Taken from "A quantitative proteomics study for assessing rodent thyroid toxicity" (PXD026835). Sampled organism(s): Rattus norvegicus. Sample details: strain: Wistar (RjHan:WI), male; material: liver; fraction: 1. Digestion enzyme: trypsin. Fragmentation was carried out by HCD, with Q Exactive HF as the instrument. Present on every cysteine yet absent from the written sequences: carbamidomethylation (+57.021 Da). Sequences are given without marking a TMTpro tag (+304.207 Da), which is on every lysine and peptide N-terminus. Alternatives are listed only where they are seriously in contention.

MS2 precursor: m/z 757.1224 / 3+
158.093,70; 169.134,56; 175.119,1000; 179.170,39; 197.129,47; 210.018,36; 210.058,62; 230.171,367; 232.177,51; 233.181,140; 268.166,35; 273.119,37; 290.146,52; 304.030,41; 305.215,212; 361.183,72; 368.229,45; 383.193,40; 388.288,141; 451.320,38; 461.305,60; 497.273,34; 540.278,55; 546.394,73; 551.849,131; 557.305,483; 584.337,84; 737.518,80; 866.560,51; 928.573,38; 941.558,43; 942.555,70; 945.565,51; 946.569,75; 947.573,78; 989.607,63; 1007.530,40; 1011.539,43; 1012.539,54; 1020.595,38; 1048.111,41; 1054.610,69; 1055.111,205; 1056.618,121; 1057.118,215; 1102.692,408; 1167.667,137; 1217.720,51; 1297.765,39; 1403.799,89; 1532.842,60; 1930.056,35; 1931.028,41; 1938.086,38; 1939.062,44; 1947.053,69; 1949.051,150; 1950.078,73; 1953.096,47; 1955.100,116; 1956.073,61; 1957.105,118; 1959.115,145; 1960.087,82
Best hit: KEWDLKPVADR
Conf.: confident
Alternatives: none
PTMs: only the fixed ones; Precursor error: +1.8 ppm; Matched intensity: 52%; Bond coverage: 9 of 10; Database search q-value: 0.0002; Observed mass: 2268.345 Da; Order not shown by the fragments: P7-V8
Fragment ions:
ion	m/z
y(1) +R	175.12
y(2) +D	290.15
y(3) +A	361.18
y(5) +PV	557.31
y(6) +K	989.61
y(7) +L	1102.69
y(7)^2	551.85
y(8) +D	1217.72
y(9) +W	1403.80
y(10) +E	1532.84
b(1) +K	737.52
b(2) +E	866.56
b(4) +WD	1167.67
b(4)^2	584.34
y(1)-NH3	158.09
y(2)-NH3	273.12
y(5)-NH3	540.28
b(8)-NH3^2	946.57
int PV-CO	169.13
int PV	197.13
int PVA	268.17
int PVAD	383.19
int LK	546.39
whole tag	305.22